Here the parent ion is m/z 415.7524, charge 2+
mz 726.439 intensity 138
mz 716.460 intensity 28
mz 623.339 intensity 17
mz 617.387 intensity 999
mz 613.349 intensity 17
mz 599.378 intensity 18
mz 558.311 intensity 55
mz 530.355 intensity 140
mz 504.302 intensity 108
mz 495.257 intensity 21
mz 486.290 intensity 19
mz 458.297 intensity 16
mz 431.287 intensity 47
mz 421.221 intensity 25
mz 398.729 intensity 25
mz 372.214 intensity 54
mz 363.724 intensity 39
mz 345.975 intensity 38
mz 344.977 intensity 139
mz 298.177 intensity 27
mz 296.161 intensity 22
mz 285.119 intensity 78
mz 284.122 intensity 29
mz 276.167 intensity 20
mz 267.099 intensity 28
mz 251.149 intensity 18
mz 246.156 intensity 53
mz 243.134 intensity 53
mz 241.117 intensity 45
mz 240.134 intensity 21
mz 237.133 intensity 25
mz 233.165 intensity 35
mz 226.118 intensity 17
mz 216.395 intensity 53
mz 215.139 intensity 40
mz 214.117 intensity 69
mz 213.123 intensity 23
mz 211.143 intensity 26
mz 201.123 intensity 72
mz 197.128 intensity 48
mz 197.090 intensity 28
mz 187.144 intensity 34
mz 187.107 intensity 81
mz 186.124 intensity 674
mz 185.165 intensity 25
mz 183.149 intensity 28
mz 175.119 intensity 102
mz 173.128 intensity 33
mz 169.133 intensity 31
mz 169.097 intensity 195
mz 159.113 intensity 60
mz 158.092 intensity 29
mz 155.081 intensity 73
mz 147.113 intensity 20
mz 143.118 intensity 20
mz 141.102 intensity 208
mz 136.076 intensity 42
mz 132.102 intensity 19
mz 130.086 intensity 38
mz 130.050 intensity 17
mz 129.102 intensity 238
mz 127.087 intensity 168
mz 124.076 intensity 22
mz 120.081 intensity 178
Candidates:
- NVLITSAL (prob. 90%)
Formula: C37H67N9O12
Explained intensity: 38%
Cleavages seen: 4 of 7
Neutral mass: 829.490 Da
Specificity: one end was not made by the enzyme
Order not fixed by the main ion series: I4-A7
Ion assignments: y1 at 132.102; y5 at 504.302; y6 at 617.387; y7 at 716.460; b2 at 214.117; y5-H2O at 486.290; y6-H2O at 599.378; b2-NH3 at 197.090; a2 at 186.124

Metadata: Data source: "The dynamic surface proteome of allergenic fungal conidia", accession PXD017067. Sample conditions: organism: Alternaria alternata; material: resting conidia. Cleavage enzyme: trypsin. Instrument = Q Exactive.